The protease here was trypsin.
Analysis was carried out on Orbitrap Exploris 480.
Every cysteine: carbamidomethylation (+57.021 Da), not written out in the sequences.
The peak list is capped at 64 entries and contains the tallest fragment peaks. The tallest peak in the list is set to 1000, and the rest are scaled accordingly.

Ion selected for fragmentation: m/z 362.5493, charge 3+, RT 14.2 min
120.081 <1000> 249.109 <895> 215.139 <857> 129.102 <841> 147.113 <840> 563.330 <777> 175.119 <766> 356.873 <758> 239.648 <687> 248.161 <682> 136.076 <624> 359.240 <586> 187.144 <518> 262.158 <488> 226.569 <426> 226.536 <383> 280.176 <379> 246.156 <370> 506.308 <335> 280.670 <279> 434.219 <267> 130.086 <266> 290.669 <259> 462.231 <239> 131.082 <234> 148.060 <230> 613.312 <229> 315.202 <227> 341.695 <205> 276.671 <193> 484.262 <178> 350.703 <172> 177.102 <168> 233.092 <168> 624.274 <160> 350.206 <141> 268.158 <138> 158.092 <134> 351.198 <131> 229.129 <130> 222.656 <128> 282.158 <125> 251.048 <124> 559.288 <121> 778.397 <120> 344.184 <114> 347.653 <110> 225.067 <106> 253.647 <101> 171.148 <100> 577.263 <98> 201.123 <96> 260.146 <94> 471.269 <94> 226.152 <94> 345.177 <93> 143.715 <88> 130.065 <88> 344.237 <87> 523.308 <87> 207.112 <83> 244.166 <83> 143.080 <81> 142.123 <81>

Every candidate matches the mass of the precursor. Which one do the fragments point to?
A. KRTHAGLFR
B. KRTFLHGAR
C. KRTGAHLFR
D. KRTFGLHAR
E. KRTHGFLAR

Candidate E.

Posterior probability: 99%
Fragment assignments:
Imm-F	120.081
y1-NH3	158.092
y1	175.119
y2-NH3	229.129
y2	246.156
b4-NH3^2	253.647
b4^2	262.158
b5-NH3^2	282.158
b5^2	290.669
precursor-NH3^3	356.873
y3	359.240
y4	506.308
b4	523.308
y5	563.330